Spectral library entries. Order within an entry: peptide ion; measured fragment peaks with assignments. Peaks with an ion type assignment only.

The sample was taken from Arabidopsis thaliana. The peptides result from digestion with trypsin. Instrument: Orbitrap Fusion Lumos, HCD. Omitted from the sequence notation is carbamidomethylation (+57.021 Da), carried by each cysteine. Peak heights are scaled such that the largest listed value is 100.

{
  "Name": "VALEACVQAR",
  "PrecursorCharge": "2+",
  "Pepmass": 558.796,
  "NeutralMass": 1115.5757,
  "m_z": [143.118,157.134,171.113,175.119,185.129,215.139,243.135,246.156,284.198,314.172,374.216,473.284,633.315,704.352,815.385,833.394,946.479,1017.512],
  "relInt": [35.8,15.3,51.0,11.3,10.9,21.5,25.4,6.5,14.1,10.5,15.1,15.2,39.7,100.0,7.8,79.3,47.2,20.9],
  "assignment": ["a2","int. AL-CO","b2","y1","int. AL","int. LE-CO","int. LE","y2","b3","int. ALE","y3","y4","y5","y6","y7-H2O","y7","y8","y9"]
}
Reliability: 0.99

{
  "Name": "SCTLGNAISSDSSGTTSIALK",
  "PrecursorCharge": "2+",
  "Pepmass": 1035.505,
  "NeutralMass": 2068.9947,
  "m_z": [215.139,243.109,248.070,260.197,272.161,331.107,331.234,349.118,356.194,444.192,444.319,531.352,616.243,632.399,686.295,687.279,704.305,790.468,800.359,877.500,964.533,1079.557,1166.591,1235.613,1253.622,1366.705,1437.742,1551.785,1608.805],
  "relInt": [7.9,11.7,25.2,12.3,8.2,35.2,29.2,37.5,12.5,15.0,12.6,19.7,19.0,15.4,11.0,23.0,31.4,14.6,9.0,11.1,28.4,14.8,30.2,10.3,100.0,41.6,18.0,9.5,24.5],
  "assignment": ["int. TL","int. GNA","b2","y2","int. TLG","b3-H2O","y3","b3","int. LGNA","b4-H2O","y4","y5","b6-NH3","y6","b7-H2O","b7-NH3","b7","y8","b8-NH3","y9","y10","y11","y12","y13-H2O","y13","y14","y15","y16","y17"]
}
Reliability: 0.99